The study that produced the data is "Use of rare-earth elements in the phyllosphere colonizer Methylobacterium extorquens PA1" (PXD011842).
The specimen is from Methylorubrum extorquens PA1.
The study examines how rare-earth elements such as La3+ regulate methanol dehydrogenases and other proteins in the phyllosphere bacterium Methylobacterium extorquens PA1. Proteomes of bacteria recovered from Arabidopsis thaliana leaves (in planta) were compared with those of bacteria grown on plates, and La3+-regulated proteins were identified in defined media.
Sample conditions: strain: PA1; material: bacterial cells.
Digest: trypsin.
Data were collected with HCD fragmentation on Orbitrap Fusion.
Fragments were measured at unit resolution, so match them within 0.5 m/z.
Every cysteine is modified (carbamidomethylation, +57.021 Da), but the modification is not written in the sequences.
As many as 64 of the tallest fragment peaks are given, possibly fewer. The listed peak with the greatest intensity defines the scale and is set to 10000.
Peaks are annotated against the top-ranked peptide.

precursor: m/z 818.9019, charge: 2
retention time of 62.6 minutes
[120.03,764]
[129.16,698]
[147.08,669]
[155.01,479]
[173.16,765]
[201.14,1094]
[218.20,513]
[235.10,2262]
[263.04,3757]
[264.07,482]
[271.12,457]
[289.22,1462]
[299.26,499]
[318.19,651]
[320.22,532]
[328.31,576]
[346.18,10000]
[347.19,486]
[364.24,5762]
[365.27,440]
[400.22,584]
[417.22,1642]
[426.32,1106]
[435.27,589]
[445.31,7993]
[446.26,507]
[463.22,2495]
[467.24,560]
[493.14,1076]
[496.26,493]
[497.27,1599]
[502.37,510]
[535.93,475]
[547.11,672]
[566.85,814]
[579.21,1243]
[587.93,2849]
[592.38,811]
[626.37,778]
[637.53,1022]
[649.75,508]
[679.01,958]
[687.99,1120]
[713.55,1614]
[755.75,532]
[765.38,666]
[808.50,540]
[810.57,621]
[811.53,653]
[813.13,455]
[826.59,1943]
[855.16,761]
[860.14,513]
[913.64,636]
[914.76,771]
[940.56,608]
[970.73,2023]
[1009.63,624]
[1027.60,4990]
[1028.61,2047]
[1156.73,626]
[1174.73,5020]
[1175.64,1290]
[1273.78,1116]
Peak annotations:
y1 +K 147.08
y2 +A 218.20
y3 +A 289.22
y4 +H 426.32
y5 +A 497.27
y6 +E 626.37
y7 +S 713.55
y8 +L 826.59
y9 +S 913.64
y10 +G 970.73
y11 +G 1027.60
y12 +F 1174.73
y12++ 587.93
y13 +V 1273.78
y13++ 637.53
y14++ +T 687.99
b2 +DF 263.04
b3 +T 364.24
b4 +V 463.22
b8 811.53
y1-H2O 129.16
y2-NH3 201.14
y3-H2O 271.12
y8-H2O 808.50
y11-H2O 1009.63
y12-H2O 1156.73
y14-H2O++ 679.01
b3-H2O 346.18
b4-H2O 445.31
b5-H2O 592.38
a2 235.10
a4 435.27
Imm-F 120.03
b3 isotope 365.27
b4-H2O isotope 446.26
y11 isotope 1028.61
y12 isotope 1175.64
Interpretation: DFTVFGGSLSEAHAAK (99%)
PTMs: none
Molecular formula: C73H109N19O24
Theoretical neutral mass: 1635.7893 Da
Precursor mass error: -0.0 ppm
Share of listed intensity explained: 80%
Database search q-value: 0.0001
Residues whose order the peaks leave open: D1-F2